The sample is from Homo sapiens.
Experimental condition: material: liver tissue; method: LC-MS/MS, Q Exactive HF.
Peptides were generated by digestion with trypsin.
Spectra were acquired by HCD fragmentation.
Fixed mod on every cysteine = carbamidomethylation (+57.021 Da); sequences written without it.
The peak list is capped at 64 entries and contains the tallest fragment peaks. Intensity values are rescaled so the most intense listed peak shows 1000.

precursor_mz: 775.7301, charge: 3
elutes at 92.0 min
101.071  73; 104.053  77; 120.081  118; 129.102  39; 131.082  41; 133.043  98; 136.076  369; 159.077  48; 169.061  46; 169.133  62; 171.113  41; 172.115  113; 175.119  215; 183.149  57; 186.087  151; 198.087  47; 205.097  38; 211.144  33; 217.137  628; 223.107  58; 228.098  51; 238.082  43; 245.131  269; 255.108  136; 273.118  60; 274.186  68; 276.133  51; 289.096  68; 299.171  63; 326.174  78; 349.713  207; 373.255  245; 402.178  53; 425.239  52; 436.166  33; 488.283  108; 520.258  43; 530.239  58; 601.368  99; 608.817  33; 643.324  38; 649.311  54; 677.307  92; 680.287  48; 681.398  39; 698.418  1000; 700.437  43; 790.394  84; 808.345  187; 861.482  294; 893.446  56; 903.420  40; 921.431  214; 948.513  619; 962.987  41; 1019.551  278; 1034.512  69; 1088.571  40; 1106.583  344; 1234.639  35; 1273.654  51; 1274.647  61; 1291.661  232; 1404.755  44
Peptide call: MIFGACAGLIGQSASYPLDVVR, probability 0.99
PTMs: only the fixed ones; Elemental formula: C103H165N27O30S2; Calculated monoisotopic mass: 2324.1657 Da; Share of listed intensity explained: 88%
Annotated peaks:
101.071  immonium Q
104.053  immonium M
120.081  immonium F
131.082  internal SA-CO
133.043  immonium C(cam)
136.076  immonium Y
159.077  internal SA
171.113  internal GL
175.119  y1
183.149  internal PL-CO
186.087  internal GQ
205.097  internal FG
211.144  internal PL
217.137  a2
245.131  b2
255.108  internal GQS-H2O
273.118  internal GQS
274.186  y2
276.133  internal FGA
289.096  internal GAC
299.171  internal IGQ
349.713  y6 2+
373.255  y3
402.178  internal CAGL
425.239  internal PLDV
436.166  internal FGAC
488.283  y4
520.258  b5
601.368  y5
608.817  y11-H2O 2+
680.287  b6
681.398  y6-NH3
698.418  y6
808.345  b8
861.482  y7
903.420  b9-H2O
921.431  b9
948.513  y8
1019.551  y9
1034.512  b10
1088.571  y10-H2O
1106.583  y10
1234.639  y11
1273.654  y12-H2O
1274.647  y12-NH3
1291.661  y12
1404.755  y13